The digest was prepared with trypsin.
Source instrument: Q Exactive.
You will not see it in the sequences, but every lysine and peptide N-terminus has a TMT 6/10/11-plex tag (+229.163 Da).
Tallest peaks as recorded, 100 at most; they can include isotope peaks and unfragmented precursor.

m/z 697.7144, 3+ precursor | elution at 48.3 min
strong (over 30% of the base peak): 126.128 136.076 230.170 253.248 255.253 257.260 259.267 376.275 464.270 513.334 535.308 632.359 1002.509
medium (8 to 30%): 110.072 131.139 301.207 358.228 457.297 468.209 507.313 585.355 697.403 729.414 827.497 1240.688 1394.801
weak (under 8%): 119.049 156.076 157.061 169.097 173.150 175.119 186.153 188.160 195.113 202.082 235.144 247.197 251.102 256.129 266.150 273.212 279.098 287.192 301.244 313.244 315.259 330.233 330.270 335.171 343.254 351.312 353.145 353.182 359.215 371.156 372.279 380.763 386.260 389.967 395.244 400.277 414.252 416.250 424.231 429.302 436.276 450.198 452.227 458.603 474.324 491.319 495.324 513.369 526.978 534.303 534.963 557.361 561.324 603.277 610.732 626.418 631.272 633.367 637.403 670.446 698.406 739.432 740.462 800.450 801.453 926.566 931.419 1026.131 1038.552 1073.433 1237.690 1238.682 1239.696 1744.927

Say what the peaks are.
376.275 y1, 513.334 y2, 626.418 y3, 740.462 y4, 827.497 y5, 414.252 y5(2+), 926.566 y6, 301.207 b1, 464.270 b2, 535.308 b3, 632.359 b4, 729.414 b5, 800.450 b6, 1002.509 b8, 495.324 y2-H2O, 273.212 a1, 436.276 a2, 507.313 a3, 169.097 internal AP, 195.113 internal PP, 202.082 internal SN, 251.102 internal DY-CO, 256.129 internal PAS, 266.150 internal APP, 279.098 internal DY, 353.182 internal PPAS, 371.156 internal PASD, 452.227 internal SNIH, 468.209 internal PPASD, 631.272 internal PPASDY, 110.072 Imm-H, 136.076 Imm-Y, 230.170 whole tag, 126.128 reporter, 131.139 reporter, 633.367 b4 13C, 801.453 b6 13C

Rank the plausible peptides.
AYAPPASDYVSNIHK (99%)

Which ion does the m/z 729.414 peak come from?
m/z 729.414 is b5: the first 5 residues (AYAPP), charge 1+.

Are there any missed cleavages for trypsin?
Count: 0.